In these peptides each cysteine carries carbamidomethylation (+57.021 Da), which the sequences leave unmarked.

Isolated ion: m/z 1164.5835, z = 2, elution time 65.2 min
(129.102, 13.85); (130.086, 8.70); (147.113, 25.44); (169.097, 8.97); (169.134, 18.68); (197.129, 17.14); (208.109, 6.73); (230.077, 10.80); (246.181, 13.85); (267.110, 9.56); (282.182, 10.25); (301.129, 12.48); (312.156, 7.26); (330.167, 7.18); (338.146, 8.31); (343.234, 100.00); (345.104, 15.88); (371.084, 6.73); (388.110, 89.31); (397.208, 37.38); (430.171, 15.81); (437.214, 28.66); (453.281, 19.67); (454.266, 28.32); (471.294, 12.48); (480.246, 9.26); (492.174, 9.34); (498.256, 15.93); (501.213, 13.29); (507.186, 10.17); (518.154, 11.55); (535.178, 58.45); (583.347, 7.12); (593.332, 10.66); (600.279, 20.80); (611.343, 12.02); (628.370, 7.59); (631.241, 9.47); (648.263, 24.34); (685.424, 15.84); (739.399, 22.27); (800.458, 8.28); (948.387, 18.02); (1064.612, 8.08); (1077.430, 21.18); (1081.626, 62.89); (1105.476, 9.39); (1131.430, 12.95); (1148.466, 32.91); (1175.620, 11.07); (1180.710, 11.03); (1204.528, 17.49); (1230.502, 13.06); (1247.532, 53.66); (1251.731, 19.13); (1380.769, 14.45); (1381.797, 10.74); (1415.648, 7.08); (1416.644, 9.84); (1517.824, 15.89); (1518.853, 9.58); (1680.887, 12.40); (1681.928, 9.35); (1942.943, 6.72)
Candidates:
#1 (+43.01)-DNDFIYHEAVPALDTLQPVK - confident
Modifications: carbamylation on the N-terminus
Chemical formula: C105H158N26O34
Matched intensity: 81%
Bond coverage: 14 of 19
Precursor neutral mass: 2327.152 Da
Identified fragments:
y1-H2O: 129.102
y1-NH3: 130.086
y1: 147.113
PA internal: 169.097
VP-CO internal: 169.134
VP internal: 197.129
ND internal: 230.077
y2: 246.181
HE internal: 267.110
PAL internal: 282.182
YH internal: 301.129
LDT-H2O internal: 312.156
LDT internal: 330.167
HEA internal: 338.146
y3: 343.234
b3-NH3: 371.084
b3: 388.110
EAVP internal: 397.208
YHE internal: 430.171
HEAV internal: 437.214
y4-H2O: 453.281
y4-NH3: 454.266
y4: 471.294
PALDT internal: 498.256
YHEA internal: 501.213
a4: 507.186
b4-NH3: 518.154
b4: 535.178
PALDTL internal: 611.343
b5-NH3: 631.241
b5: 648.263
y6: 685.424
y7: 800.458
b7: 948.387
b8: 1077.430
y10: 1081.626
b9-NH3: 1131.430
b9: 1148.466
b10-NH3: 1230.502
b10: 1247.532
y12: 1251.731
y13: 1380.769
y14: 1517.824
y15: 1680.887

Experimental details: The sample analysed here came from Homo sapiens. Protease: trypsin. Fragmentation | HCD.